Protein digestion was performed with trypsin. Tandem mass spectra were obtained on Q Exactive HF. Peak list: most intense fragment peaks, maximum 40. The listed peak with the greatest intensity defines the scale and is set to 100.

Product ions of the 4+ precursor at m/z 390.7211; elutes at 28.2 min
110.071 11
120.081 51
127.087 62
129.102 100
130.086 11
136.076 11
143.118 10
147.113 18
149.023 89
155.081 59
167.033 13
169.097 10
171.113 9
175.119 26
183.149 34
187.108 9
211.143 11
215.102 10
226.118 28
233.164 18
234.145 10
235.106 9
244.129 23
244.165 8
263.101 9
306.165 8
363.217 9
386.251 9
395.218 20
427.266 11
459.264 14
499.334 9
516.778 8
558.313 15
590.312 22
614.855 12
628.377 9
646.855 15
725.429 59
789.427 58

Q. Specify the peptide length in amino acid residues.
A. Its length is 13 residues.

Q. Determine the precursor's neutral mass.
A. The neutral mass is 1558.855 Da, from (m/z − 1.00728) × 4.

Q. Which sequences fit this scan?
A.
  IGPLFDKPEIM(+15.99)KR, very high, 99%

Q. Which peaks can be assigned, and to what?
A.
725.43,y6-CH4SO
789.43,y6
120.08,immonium F
175.12,y1
590.31,y9++
395.22,y6++
558.31,y9-CH4SO++
646.86,y10++
459.26,y7++
614.86,y10-CH4SO++
427.27,y7-CH4SO++
143.12,a2
499.33,y4-CH4SO
171.11,b2
386.25,y3-CH4SO
363.22,y6-CH4SO++
628.38,y5-CH4SO
516.78,y8++

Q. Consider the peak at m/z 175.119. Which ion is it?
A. m/z 175.119 is labelled y1, which refers to the last residue (R), charge 1+.

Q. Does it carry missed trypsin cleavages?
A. 1, namely after K12.

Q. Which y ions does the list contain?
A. y1, y6, y7, y8, y9 and y10.